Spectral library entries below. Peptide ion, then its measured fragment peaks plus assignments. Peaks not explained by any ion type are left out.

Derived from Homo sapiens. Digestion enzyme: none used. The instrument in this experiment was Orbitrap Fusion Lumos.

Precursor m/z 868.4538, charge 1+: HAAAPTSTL
* 850.443;5 <p-H2O>
* 737.358;4 <b8>
* 719.347;3 <b8-H2O>
* 636.312;4 <b7>
* 589.319;16 <y6>
* 549.280;3 <b6>
* 518.281;47 <y5>
* 500.271;9 <y5-H2O>
* 387.186;4 <internal PTST>
* 351.177;100 <b4>
* 323.182;19 <a4>
* 320.181;3 <y3>
* 286.140;2 <internal PTS>
* 280.140;61 <b3>
* 270.144;2 <internal APT>
* 268.129;7 <internal PTS-H2O>
* 233.149;2 <y2>
* 209.103;55 <b2>
* 199.107;9 <internal PT>
* 189.087;2 <internal TS>
* 181.108;18 <a2>
* 169.097;2 <internal AP>
* 143.082;2 <internal AA>
* 110.071;26 <Imm-H>
Estimated confidence: almost certain

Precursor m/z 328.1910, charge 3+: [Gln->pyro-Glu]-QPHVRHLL
* 982.560;2 <p>
* 774.473;10 <y6>
* 738.378;39 <b6>
* 721.352;5 <b6-NH3>
* 710.383;100 <a6>
* 637.414;8 <y5>
* 601.320;54 <b5>
* 584.293;4 <b5-NH3>
* 573.325;6 <a5>
* 538.346;3 <y4>
* 530.293;7 <internal HVRH>
* 445.218;7 <b4>
* 417.224;10 <a4>
* 393.235;9 <internal HVR>
* 346.150;15 <b3>
* 245.185;2 <y2>
* 209.092;6 <b2>
* 191.081;8 <b2-H2O>
* 181.097;9 <a2>
* 132.102;9 <y1>
* 110.071;29 <Imm-H>
Estimated confidence: almost certain